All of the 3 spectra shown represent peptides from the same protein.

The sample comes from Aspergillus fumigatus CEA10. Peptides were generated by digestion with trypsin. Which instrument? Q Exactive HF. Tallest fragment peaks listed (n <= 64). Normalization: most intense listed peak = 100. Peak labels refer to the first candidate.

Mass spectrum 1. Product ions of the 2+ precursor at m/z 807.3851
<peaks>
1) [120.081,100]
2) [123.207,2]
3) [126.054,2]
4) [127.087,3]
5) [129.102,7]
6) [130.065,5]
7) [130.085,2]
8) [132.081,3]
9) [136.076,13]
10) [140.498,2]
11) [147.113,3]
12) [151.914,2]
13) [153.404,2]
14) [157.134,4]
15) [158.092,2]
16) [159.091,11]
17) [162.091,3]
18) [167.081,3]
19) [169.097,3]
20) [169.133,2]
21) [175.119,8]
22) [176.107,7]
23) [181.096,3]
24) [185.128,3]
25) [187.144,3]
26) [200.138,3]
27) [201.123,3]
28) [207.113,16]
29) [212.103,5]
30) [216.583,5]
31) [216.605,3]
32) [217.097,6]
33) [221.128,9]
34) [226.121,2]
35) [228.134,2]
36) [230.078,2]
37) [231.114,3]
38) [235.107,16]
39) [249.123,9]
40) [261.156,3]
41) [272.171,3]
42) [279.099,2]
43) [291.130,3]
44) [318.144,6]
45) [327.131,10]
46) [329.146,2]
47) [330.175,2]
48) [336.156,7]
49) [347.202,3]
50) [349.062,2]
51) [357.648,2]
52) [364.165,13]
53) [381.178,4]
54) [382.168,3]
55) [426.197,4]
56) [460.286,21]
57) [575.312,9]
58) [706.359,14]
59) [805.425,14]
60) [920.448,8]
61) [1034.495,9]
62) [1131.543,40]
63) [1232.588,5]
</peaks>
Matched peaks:
120.081 immonium F
158.092 y1-17
175.119 y1
207.113 a2
212.103 int. PN
217.097 b2-18
221.128 int. FT-28
230.078 int. ND
231.114 int. VM
235.107 b2
249.123 int. FT
318.144 int. SFT-18
327.131 int. PND
329.146 int. NDV
330.175 y3-17
336.156 int. SFT
347.202 y3
364.165 b3-18
426.197 int. PNDV
460.286 y4
575.312 y5
706.359 y6
805.425 y7
920.448 y8
1034.495 y9
1131.543 y10
1232.588 y11
Peptide: FSFTPNDVMDLTAR
Match confidence: high, 99%

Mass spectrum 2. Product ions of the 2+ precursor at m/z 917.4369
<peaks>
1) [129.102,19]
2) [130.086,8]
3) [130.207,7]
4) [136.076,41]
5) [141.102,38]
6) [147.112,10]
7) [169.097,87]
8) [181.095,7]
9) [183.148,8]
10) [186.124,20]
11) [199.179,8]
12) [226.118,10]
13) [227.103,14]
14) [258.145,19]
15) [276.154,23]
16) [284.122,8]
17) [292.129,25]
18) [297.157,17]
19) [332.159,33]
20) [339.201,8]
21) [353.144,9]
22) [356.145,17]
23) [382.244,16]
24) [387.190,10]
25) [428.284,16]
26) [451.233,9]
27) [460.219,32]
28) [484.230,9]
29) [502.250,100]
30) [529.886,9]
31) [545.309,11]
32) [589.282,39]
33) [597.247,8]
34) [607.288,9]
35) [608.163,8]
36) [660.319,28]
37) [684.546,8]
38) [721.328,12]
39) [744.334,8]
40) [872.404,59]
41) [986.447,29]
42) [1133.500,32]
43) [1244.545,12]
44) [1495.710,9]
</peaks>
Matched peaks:
129.102 y1-18
130.086 y1-17
136.076 immonium Y
141.102 int. PA-28
147.112 y1
169.097 int. PA
227.103 int. PE
258.145 y2-18
276.154 y2
284.122 int. PDA
292.129 int. YQ
332.159 int. PAY
339.201 b4
356.145 int. PEE
387.190 y3-18
460.219 int. PAYQ
502.250 y4
589.282 y5
597.247 int. PDASPE
607.288 int. PAYQF
660.319 y6
721.328 int. PAYQFN
872.404 y8
986.447 y9
1133.500 y10
1244.545 y11-17
Peptide: AGLPAYQFNPDASPEEK
Match confidence: high, 98%

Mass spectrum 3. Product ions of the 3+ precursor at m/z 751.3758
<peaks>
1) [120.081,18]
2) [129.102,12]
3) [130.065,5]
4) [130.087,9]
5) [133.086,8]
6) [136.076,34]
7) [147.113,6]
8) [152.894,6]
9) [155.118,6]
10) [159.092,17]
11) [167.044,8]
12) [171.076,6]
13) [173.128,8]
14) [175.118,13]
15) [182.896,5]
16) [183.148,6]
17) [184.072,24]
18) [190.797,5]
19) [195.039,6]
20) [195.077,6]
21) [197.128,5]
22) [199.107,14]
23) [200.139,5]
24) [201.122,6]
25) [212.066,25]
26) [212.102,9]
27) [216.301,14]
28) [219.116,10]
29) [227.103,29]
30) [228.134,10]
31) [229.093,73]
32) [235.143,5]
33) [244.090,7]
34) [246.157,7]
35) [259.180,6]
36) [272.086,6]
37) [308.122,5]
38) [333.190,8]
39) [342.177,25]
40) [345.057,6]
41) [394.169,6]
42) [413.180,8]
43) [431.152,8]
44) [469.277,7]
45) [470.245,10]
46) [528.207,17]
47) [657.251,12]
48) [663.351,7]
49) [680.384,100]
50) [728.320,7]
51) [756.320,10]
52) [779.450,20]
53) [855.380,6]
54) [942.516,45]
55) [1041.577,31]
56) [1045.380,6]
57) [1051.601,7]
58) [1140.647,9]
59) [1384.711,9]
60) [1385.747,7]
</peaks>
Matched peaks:
136.076 immonium Y
159.092 immonium W
175.118 y1
197.128 int. VP
199.107 int. PE-28
200.139 int. NL-28
212.066 b2-17
212.102 int. NP
227.103 int. PE
228.134 int. NL
229.093 b2
246.157 y2
333.190 y3
342.177 b3
413.180 int. PEW
431.152 int. EWD
470.245 y4
528.207 int. PEWD
657.251 int. PEWDE
663.351 y6-17
680.384 y6
756.320 int. PEWDEV
779.450 y7
942.516 y8
1041.577 y9
1140.647 y10
1384.711 y12
Peptide: NNLNPEWDEVVYVPIHSAR
Match confidence: high, 99%

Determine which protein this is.
Uncharacterized protein (KXV57_007880, A0A229XT69).